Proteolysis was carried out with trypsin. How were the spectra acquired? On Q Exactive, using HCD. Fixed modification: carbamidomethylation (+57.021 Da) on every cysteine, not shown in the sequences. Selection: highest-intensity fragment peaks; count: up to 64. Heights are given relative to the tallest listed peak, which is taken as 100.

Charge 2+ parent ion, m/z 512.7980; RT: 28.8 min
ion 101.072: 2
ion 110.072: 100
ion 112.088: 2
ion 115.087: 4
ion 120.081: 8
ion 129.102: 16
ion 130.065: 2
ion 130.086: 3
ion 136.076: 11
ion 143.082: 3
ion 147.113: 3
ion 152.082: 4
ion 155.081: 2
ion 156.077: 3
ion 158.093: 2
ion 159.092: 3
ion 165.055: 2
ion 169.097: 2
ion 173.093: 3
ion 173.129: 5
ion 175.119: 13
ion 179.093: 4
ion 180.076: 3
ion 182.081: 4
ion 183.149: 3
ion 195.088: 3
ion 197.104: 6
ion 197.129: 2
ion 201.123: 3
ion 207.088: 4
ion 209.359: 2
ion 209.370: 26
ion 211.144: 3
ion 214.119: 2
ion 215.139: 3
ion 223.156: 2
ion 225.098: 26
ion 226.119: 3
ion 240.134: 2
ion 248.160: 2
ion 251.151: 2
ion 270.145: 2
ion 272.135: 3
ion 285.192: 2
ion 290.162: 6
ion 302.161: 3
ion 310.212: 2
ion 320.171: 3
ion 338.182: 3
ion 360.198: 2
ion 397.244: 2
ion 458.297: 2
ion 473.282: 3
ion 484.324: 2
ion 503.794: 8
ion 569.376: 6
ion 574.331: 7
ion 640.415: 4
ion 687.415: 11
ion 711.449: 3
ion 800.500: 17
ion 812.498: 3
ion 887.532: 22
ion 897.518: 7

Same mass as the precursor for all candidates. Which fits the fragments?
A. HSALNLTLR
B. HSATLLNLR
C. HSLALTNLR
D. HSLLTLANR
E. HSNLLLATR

The answer is D, HSLLTLANR. Matching b and y ions: 4 for A, 4 for B, 6 for C, 9 for D and 4 for E.

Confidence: 99%
Assignments:
110.072	Imm-H
112.088	Imm-R-NH3
158.093	y1-NH3
173.129	internal-SL-CO
175.119	y1
197.104	a2
197.129	internal-LT-H2O
201.123	internal-SL
207.088	b2-H2O
215.139	internal-LT
225.098	b2
272.135	y2-NH3
320.171	b3-H2O
338.182	b3
360.198	y3
473.282	y4
503.794	precursor-H2O^2+
574.331	y5
687.415	y6
800.500	y7
887.532	y8